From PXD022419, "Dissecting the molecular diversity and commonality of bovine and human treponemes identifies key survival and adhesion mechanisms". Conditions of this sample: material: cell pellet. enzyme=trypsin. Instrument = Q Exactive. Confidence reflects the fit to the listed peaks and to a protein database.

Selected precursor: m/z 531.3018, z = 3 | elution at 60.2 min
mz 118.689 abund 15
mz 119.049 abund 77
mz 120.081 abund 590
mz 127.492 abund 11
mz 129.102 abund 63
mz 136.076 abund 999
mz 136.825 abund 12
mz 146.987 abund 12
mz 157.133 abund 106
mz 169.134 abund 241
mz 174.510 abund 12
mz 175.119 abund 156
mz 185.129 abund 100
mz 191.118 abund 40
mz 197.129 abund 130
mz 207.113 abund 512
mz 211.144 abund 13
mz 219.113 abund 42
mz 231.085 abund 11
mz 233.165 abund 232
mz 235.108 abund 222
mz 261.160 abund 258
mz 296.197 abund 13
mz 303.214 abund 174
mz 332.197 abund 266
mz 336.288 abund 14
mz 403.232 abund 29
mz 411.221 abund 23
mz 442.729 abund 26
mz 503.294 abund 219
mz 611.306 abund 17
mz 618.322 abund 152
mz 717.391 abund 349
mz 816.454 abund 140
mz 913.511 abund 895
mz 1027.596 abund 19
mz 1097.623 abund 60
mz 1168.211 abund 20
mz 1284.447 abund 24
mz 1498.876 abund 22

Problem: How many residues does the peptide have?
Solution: Residues: 14.

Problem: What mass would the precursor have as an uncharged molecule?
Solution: Subtract 1.00728 from the m/z and multiply the result by 3: 1590.884 Da.

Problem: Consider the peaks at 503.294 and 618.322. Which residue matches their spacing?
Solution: The residue matching the gap of 115.028 is aspartate (D), residue mass 115.027.

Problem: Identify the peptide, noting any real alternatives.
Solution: YAFLALPVVDAEKR (almost certain)

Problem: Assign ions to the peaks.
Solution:
175.119  y1
303.214  y2
503.294  y4
618.322  y5
717.391  y6
816.454  y7
913.511  y8
1097.623  y10
235.108  b2
207.113  a2
157.133  int. LA-CO
169.134  int. PV-CO
185.129  int. LA
191.118  int. AF-CO
197.129  int. PV
211.144  int. LP
219.113  int. AF
233.165  int. FL-CO
261.160  int. FL
296.197  int. PVV
332.197  int. AFL
403.232  int. AFLA
411.221  int. PVVD
611.306  int. PVVDAE
120.081  imm F
136.076  imm Y

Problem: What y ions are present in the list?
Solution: y1, y2, y4, y5, y6, y7, y8 and y10.